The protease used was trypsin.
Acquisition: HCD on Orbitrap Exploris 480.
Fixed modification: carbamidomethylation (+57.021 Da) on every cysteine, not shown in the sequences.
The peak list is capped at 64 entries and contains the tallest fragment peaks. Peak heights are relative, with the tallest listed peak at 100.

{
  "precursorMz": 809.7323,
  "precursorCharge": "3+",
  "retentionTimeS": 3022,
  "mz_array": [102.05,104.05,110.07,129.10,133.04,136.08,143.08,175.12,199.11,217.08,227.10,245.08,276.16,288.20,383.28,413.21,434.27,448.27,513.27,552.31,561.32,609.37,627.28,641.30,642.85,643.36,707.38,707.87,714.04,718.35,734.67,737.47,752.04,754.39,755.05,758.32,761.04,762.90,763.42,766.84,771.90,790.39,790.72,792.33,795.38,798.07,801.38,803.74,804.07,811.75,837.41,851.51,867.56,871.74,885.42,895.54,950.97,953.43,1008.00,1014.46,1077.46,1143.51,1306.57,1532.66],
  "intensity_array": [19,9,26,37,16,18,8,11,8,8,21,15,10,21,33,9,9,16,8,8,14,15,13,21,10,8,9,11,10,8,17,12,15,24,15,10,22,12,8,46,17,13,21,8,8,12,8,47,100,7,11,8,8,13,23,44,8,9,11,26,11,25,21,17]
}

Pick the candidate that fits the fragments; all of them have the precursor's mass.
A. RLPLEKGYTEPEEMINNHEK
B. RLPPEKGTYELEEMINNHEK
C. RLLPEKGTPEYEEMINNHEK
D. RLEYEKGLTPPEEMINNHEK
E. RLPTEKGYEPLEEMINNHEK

The answer is C, RLLPEKGTPEYEEMINNHEK.

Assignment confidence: fairly confident
Explained peaks: 276.16: y_2 | 413.21: y_3 | 641.30: y_5 | 754.39: y_6 | 885.42: y_7 | 1014.46: y_8 | 1143.51: y_9 | 1306.57: y_10 | 1532.66: y_12 | 766.84: y_12^2 | 383.28: b_3 | 609.37: b_5 | 737.47: b_6 | 895.54: b_8 | 448.27: b_8^2 | 561.32: b_10^2 | 642.85: b_11^2 | 707.38: b_12^2 | 771.90: b_13^2 | 837.41: b_14^2 | 950.97: b_16^2 | 1008.00: b_17^2 | 129.10: y_1-H2O | 758.32: y_12-NH3^2 | 552.31: b_10-H2O^2 | 803.74: p-H2O^3 | 804.07: p-NH3^3 | 199.11: internal TP | 227.10: internal PE | 513.27: internal PEKGT | 102.05: imm. E | 104.05: imm. M | 110.07: imm. H | 136.08: imm. Y | 707.87: b_12^2 13C